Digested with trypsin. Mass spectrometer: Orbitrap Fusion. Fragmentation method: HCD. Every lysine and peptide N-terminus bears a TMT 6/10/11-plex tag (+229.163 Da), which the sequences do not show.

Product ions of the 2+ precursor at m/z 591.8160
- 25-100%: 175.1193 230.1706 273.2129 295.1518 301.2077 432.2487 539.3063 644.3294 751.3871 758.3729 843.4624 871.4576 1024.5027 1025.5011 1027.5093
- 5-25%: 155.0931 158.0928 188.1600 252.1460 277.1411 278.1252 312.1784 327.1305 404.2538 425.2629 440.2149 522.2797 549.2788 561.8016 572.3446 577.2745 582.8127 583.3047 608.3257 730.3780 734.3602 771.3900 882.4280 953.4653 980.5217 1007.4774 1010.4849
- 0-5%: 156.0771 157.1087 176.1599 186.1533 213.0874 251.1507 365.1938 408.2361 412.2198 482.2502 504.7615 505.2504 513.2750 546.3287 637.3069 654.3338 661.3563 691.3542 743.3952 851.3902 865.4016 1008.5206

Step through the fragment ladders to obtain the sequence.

Since the precursor at m/z 591.8160 has charge 2+, its neutral mass is 1181.617 Da.

The y ladder begins at 19.018 (water plus a proton) and is read from the C-terminus:
y1 175.1193: +156.1015 = R
y2 312.1784: +137.0591 = H
y3 425.2629: +113.0845 = L/I
y4 539.3063: +114.0434 = N
y5 654.3338: +115.0275 = D
y6 751.3871: +97.0533 = P
y7 882.4280: +131.0409 = M
Step from the last y ion to MH+: 300.20 = A with the terminal +229.16

Here is the b series, read from the N-terminus and starting from a proton (1.007):
b1 301.2077: +300.2004 = A with the terminal +229.16
b2 432.2487: +131.0410 = M
b4 644.3294: +212.0807 = a gap that fits D + P (order open)
b5 758.3729: +114.0435 = N
b6 871.4576: +113.0847 = L/I
b7 1008.5206: +137.0630 = H
From the final b ion to the full peptide (MH+, water subtracted): 156.09 = R

matched_peptide = AMPDNLHR; calculated_mass = 1181.618 Da. The ladders do not distinguish L from I.

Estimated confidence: 99%
Fragment annotation: 157.1087 (y1-H2O), 158.0928 (y1-NH3), 175.1193 (y1), 213.0874 (internal-PD), 230.1706 (tag ion), 251.1507 (internal-LH), 273.2129 (a1), 295.1518 (y2-NH3), 301.2077 (b1), 312.1784 (y2), 327.1305 (internal-PDN), 365.1938 (internal-NLH), 404.2538 (a2), 408.2361 (y3-NH3), 425.2629 (y3), 432.2487 (b2), 440.2149 (internal-PDNL), 504.7615 (b7++), 522.2797 (y4-NH3), 539.3063 (y4), 577.2745 (internal-PDNLH), 582.8127 (prec-H2O++), 583.3047 (prec-NH3++), 637.3069 (y5-NH3), 644.3294 (b4), 654.3338 (y5), 730.3780 (a5), 734.3602 (y6-NH3), 751.3871 (y6), 758.3729 (b5), 843.4624 (a6), 865.4016 (y7-NH3), 871.4576 (b6), 882.4280 (y7), 980.5217 (a7), 1008.5206 (b7)